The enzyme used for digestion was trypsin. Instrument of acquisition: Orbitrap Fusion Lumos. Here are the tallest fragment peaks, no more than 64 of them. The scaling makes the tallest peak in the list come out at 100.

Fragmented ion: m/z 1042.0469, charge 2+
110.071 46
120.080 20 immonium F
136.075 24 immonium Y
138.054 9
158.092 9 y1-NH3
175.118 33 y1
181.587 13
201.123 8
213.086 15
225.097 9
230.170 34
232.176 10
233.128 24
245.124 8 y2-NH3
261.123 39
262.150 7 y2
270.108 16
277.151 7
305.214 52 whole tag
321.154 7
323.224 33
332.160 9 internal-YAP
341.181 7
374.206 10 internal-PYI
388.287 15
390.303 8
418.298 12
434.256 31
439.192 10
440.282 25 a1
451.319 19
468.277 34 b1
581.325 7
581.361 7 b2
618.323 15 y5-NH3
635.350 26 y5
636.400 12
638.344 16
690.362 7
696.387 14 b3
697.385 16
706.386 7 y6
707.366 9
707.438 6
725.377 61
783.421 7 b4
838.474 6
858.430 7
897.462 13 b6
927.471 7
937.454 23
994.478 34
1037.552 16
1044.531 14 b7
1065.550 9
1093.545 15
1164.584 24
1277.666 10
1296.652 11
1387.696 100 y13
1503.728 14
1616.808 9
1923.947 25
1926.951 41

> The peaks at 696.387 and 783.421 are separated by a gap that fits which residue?
It works out to 87.034, which fits serine (S) (residue mass 87.032).

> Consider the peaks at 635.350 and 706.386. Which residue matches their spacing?
Measured gap 71.036 versus residue mass 71.037: a match to alanine (A).

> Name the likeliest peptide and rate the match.
1. [+304.2071]-YLN[+0.9840]SGGFIGYAPYISR, probability 99%

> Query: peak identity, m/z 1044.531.
Assignment for m/z 1044.531: b7, i.e. the first 7 residues (YLNSGGF), charge 1+.

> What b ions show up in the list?
b1, b2, b3, b4, b6 and b7.